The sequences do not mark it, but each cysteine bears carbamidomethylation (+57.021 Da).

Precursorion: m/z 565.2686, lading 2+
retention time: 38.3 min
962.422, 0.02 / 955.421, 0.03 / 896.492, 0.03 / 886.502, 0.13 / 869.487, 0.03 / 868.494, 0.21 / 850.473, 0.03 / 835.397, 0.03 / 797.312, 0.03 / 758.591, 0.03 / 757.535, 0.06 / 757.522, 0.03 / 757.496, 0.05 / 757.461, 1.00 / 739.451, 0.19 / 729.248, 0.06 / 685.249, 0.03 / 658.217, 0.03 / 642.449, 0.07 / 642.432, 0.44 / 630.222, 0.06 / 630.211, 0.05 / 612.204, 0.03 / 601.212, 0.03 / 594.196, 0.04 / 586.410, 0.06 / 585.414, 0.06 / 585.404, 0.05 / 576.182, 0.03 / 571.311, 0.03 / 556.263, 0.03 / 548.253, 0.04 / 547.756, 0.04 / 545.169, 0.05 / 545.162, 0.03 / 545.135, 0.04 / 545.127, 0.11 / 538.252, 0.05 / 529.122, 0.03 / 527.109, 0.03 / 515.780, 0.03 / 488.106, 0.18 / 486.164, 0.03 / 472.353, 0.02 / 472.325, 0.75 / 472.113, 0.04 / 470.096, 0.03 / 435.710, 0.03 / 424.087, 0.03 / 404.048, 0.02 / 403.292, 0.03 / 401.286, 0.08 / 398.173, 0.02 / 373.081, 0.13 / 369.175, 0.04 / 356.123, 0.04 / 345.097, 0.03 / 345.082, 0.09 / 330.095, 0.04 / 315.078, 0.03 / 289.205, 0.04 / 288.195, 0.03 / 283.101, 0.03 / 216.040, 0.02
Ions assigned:
y3	401.29
y4	472.33
y5	585.40
y6	642.43
y7	757.46
y8	886.50
b2	373.08
b3	488.11
b4	545.13
b5	658.22
b6	729.25
b8	955.42
y7-H2O	739.45
y8-H2O	868.49
y8-NH3	869.49
b3-H2O	470.10
b4-H2O	527.11
a1	216.04
a2	345.08
a5	630.22
prec-H2O^2	556.26
Peptide call: Y[Phospho]EDGIALLR
Assignment confidence: 99%
Modified residues: phosphorylation on Y1; Matched intensity: 70%; Backbone bonds with an ion: 7 of 8; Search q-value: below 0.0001; Protein's organism: Homo sapiens; Measured neutral mass: 1128.523 Da; Stretches of unproven order: none

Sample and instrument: Source organism: Homo sapiens. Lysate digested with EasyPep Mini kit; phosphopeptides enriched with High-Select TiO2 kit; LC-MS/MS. The sample: strain: HEK293T; material: cell lysate; extract: TiO2 phosphopeptide enrichment. The digest was prepared with trypsin.